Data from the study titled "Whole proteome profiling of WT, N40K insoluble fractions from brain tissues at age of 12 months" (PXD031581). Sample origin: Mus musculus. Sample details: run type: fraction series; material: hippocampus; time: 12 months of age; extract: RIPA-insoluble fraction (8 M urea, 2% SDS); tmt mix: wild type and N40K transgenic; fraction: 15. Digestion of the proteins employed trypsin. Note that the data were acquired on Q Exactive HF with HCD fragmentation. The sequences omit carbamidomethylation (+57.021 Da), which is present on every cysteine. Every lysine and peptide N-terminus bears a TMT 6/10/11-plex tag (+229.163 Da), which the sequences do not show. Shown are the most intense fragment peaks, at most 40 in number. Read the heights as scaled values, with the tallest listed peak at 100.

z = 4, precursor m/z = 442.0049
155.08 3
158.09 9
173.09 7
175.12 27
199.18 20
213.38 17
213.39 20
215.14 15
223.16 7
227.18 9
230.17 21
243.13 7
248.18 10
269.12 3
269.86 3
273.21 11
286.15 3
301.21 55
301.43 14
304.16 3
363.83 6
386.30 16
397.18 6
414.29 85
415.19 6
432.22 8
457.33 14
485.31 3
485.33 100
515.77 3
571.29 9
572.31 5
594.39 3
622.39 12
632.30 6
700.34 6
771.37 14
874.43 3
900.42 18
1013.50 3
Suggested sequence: ALAHLLEAERQER (0.99)
Modifications: only the fixed ones
Bond coverage: 8 of 12
From protein: ProSAAS (Pcsk1n, Q9QXV0)
Residues whose order the peaks leave open: L6-R10
Assignments: 485.33 -> b3; 414.29 -> b2; 301.21 -> b1; 175.12 -> y1; 230.17 -> cleaved tag; 199.18 -> int LL-CO; 900.42 -> y7-NH3; 386.30 -> a2; 215.14 -> int LE-CO; 771.37 -> y6-NH3; 457.33 -> a3; 622.39 -> b4; 273.21 -> a1; 158.09 -> y1-NH3; 571.29 -> y4-NH3; 227.18 -> int LL; 432.22 -> y3; 243.13 -> int LE; 415.19 -> y3-NH3; 700.34 -> y5-NH3; 572.31 -> y9(2+); 515.77 -> y8(2+); 304.16 -> y2; 594.39 -> a4; 1013.50 -> y8-NH3; 286.15 -> y2-H2O